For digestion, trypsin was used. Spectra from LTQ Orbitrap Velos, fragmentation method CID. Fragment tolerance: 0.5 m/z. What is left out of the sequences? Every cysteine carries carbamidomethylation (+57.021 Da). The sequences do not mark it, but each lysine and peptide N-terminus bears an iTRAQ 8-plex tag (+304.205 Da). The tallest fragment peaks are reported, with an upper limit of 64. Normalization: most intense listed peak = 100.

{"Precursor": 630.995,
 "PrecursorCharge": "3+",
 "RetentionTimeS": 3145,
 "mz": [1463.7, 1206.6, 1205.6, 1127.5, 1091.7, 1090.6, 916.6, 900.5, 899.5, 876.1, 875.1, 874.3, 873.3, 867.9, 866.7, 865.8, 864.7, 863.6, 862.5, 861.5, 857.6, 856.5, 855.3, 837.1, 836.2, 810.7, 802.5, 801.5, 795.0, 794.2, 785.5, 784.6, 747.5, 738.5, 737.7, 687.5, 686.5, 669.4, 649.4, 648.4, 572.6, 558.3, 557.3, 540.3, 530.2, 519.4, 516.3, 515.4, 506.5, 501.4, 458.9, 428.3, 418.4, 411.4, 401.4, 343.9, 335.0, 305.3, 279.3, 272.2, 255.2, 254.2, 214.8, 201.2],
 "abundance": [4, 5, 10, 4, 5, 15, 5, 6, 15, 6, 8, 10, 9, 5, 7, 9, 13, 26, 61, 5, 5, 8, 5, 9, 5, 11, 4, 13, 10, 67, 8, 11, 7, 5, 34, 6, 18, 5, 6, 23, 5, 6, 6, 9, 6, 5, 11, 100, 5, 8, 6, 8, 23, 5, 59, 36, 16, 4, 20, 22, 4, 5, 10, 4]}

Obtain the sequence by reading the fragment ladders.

The neutral mass is 1889.963 Da for the 3+ precursor at m/z 630.995.

In the y series, reading runs from the C-terminus and begins at water plus a proton (19.018):
y2 272.2: +253.2 = possibly P + R (order not shown)
y3 428.3: +156.1 = R
y4 557.3: +129.0 = E
y5 686.5: +129.2 = E
y7 916.6: +230.1 = possibly D + D, or E + T, or M + V (order not shown)
Last y -> MH+ (whole peptide): 974.4 = a stretch of undetermined residues

The b series is read from the N-terminus and starts from a proton (1.007):
b1 418.4: +417.4 = L/I with the terminal +304.21
b2 519.4: +101.0 = T
b3 648.4: +129.0 = E
b4 747.5: +99.1 = V
b5 862.5: +115.0 = D
b7 1090.6: +228.1 = possibly D + L/I, or E + V, or M + P, or N + N (order not shown)
b8 1205.6: +115.0 = D
b10 1463.7: +258.1 = maybe E + E
Subtract the last b ion from the whole peptide (MH+, less water): 409.3 = a stretch of undetermined residues

From b 862.5, y 916.6 and the neutral mass: 112.9 = L/I
From b 1090.6, y 916.6 and the neutral mass: 115.2 = D

Putting the steps together: LTEVDLDDEER(253.2 Da). This is not a full sequence. I and L are not distinguished.

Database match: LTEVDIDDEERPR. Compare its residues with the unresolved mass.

253.2 = PR (calculated 253.154)
Total: 1889.964 Da calculated, 1889.963 Da from the precursor.

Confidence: confident, 99%
Peak labels: 214.8 y3++, 254.2 y2-H2O, 272.2 y2, 279.3 y4++, 343.9 y5++ or y8+++, 401.4 y6++, 411.4 y3-NH3, 418.4 b1, 428.3 y3, 458.9 y7++, 501.4 b2-H2O, 515.4 y8++, 519.4 b2, 540.3 y4-NH3, 557.3 y4, 648.4 b3, 649.4 b3 M+1, 669.4 y5-NH3, 686.5 y5, 687.5 y5 M+1, 737.7 y12++, 747.5 b4, 801.5 y6 or b11-H2O++, 810.7 b11++, 862.5 b5, 863.6 b5 M+1, 899.5 y7-NH3, 900.5 y7-NH3 M+1, 916.6 y7, 1090.6 b7, 1091.7 b7 M+1, 1205.6 b8, 1206.6 b8 M+1, 1463.7 b10